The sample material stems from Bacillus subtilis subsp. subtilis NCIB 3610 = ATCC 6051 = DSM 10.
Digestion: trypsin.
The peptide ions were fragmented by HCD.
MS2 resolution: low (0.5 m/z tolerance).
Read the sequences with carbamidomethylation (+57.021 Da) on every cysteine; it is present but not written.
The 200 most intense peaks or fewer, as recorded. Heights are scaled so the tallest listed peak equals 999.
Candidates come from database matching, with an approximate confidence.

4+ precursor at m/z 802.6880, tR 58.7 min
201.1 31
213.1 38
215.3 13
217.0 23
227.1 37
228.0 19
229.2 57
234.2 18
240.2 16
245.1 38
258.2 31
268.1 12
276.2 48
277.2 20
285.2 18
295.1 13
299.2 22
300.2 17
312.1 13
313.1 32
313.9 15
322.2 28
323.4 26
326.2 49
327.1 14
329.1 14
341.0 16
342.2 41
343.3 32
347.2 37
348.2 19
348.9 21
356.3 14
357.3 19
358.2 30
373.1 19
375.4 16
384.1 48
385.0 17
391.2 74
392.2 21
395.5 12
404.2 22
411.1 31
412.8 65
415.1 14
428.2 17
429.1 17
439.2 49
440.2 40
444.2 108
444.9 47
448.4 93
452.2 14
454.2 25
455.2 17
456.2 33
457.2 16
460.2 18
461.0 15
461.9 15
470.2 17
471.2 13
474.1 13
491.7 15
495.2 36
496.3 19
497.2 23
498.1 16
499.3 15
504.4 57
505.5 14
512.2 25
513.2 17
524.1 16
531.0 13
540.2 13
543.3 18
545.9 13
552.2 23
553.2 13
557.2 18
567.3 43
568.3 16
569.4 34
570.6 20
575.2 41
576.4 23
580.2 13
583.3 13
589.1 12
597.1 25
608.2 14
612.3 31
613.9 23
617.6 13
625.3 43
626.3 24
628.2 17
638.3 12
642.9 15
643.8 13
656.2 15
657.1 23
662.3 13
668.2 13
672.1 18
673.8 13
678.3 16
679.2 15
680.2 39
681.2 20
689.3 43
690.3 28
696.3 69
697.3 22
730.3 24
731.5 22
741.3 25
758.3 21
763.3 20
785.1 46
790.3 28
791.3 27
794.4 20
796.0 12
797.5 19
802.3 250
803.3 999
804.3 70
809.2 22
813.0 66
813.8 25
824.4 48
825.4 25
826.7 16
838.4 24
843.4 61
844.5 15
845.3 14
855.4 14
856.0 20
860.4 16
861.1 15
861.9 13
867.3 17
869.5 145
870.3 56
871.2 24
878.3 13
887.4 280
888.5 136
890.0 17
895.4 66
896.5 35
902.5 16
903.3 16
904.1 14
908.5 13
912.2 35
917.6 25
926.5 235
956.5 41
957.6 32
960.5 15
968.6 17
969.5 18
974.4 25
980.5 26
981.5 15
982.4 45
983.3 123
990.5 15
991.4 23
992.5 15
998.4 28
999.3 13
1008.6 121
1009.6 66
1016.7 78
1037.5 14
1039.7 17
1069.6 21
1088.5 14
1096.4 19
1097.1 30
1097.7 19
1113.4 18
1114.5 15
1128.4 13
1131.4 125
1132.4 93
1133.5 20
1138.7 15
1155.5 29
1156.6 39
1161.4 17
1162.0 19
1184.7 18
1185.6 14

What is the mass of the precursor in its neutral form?
That works out to 3206.723 Da: (m/z − 1.00728) × 4.

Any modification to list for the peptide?
No reportable modification.

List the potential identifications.
QRLNIAQAIFEKPDILLLDEPTNAIDEK - confident, 98%

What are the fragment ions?
276.2 y2 +EK | 391.2 y3 +D | 504.4 y4 +I | 575.2 y5 +A | 689.3 y6 +N | 790.3 y7 +T | 887.4 y8 +P | 444.2 y8^2 | 1131.4 y10 +DE | 285.2 b2 +QR | 512.2 b4 +LN | 625.3 b5 +I | 313.1 b5^2 | 696.3 b6 +A | 824.4 b7 +Q | 412.8 b7^2 | 895.4 b8 +A | 448.4 b8^2 | 1008.6 b9 +I | 1155.5 b10 +F | 813.0 b14^2 | 869.5 b15^2 +I | 495.2 b4-NH3 | 392.2 y3 M+1 | 505.5 y4 M+1 | 697.3 b6 M+1 | 825.4 b7 M+1 | 888.5 y8 M+1 | 896.5 b8 M+1 | 1009.6 b9 M+1 | 1132.4 y10 M+1